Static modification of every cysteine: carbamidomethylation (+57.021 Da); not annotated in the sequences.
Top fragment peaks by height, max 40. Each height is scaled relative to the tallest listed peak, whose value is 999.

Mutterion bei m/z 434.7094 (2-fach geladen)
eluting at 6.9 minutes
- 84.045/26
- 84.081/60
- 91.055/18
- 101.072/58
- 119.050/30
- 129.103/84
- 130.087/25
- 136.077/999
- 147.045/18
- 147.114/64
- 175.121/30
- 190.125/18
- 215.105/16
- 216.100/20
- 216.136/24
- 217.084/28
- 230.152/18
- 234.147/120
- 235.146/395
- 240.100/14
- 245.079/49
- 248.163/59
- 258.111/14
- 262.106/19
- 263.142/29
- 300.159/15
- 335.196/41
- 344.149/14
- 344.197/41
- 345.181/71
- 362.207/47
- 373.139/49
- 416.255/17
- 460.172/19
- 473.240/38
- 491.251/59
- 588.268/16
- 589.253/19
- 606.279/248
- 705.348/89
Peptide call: YVDEQSK
Chance of being right: 0.99
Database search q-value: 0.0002
From protein: Small ribosomal subunit protein uS9A (RPS16A, P0CX51)
Position in protein: 96-102
Organism: Saccharomyces cerevisiae
Observed mass: 867.404 Da
Stretches of unproven order: none
Fragment matches: {"147.114": "y1", "234.147": "y2", "362.207": "y3", "491.251": "y4", "606.279": "y5", "705.348": "y6", "263.142": "b2", "129.103": "y1-H2O", "130.087": "y1-NH3", "216.136": "y2-H2O", "344.197": "y3-H2O", "345.181": "y3-NH3", "473.240": "y4-H2O", "588.268": "y5-H2O", "589.253": "y5-NH3", "235.146": "a2", "215.105": "internal-VD", "216.100": "internal-QS", "217.084": "internal-DE-CO", "240.100": "internal-EQ-H2O", "245.079": "internal-DE", "258.111": "internal-EQ", "344.149": "internal-VDE", "373.139": "internal-DEQ", "460.172": "internal-DEQS", "84.045": "imm(E-H2O)", "84.081": "imm(K-NH3)", "101.072": "imm(Q)", "136.077": "imm(Y)"}

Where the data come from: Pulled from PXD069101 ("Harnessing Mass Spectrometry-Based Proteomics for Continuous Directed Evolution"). The sample originates from Saccharomyces cerevisiae. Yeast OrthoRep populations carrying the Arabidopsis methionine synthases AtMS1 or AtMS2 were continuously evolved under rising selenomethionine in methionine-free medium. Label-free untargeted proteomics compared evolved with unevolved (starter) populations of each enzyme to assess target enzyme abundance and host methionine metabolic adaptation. Sample details: method: nano C18 LC, Orbitrap Fusion DDA, label-free. The protease used was trypsin. Fragmentation mode: HCD.